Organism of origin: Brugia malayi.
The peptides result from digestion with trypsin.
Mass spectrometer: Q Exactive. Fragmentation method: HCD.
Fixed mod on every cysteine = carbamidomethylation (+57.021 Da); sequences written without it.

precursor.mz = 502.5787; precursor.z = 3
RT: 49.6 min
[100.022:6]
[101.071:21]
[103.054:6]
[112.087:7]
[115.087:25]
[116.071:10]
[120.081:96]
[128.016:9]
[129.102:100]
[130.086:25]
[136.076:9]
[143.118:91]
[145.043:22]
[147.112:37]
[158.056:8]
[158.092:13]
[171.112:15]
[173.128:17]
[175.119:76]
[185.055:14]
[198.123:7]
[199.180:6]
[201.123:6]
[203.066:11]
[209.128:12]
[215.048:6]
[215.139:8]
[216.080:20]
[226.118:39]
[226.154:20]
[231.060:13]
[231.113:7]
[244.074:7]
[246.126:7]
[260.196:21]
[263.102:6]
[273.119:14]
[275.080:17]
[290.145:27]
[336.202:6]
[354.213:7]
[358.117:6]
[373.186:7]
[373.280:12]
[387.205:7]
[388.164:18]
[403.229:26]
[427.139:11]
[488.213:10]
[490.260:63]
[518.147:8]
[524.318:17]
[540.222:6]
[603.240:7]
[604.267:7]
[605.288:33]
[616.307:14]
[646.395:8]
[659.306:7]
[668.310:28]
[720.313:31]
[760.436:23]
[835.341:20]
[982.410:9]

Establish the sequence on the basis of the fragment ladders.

Given a precursor m/z of 502.5787 and a charge of 3+, the neutral mass equals 1504.714 Da.

For the y series, read from the C-terminus and start from water plus a proton (19.018):
y1 175.119: +156.101 = R
y2 290.145: +115.026 = D
y3 403.229: +113.084 = L/I
y4 490.260: +87.031 = S
y5 605.288: +115.028 = D
y6 720.313: +115.025 = D
y7 835.341: +115.028 = D
y8 982.410: +147.069 = F
MH+ - last y ion: 523.31 = a gap of unknown composition

b ladder, starting at 1.007 for a proton, read from the N-terminus:
b2 171.112: +170.105 = tentatively A + V, or G + L/I, order unknown
b ion 524.318: +353.206 = a gap of unknown composition

Partial sequence: <170.105><353.206>FDDDSLDR. Each L may be isoleucine.

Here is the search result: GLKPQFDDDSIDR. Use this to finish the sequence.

170.105: GL, 170.106 by calculation
353.206: KPQ, 353.206 by calculation
Total: 1504.716 Da calculated, 1504.714 Da from the precursor.

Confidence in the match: very strong
Assigned peaks:
m/z 175.119: y1 +R
m/z 290.145: y2 +D
m/z 403.229: y3 +I
m/z 490.260: y4 +S
m/z 605.288: y5 +D
m/z 720.313: y6 +D
m/z 835.341: y7 +D
m/z 982.410: y8 +F
m/z 604.267: y10(2+) +PQ
m/z 668.310: y11(2+) +K
m/z 171.112: b2 +GL
m/z 524.318: b5 +KPQ
m/z 158.092: y1-NH3
m/z 273.119: y2-NH3
m/z 659.306: y11-H2O(2+)
m/z 143.118: a2
m/z 173.128: internal SI-CO
m/z 185.055: internal DS-H2O
m/z 198.123: internal PQ-CO
m/z 201.123: internal SI
m/z 203.066: internal DS
m/z 226.118: internal PQ
m/z 226.154: internal KP
m/z 231.060: internal DD
m/z 263.102: internal FD
m/z 354.213: internal KPQ
m/z 373.186: internal PQF
m/z 488.213: internal PQFD
m/z 603.240: internal PQFDD
m/z 101.071: imm. Q
m/z 112.087: imm. R-NH3
m/z 120.081: imm. F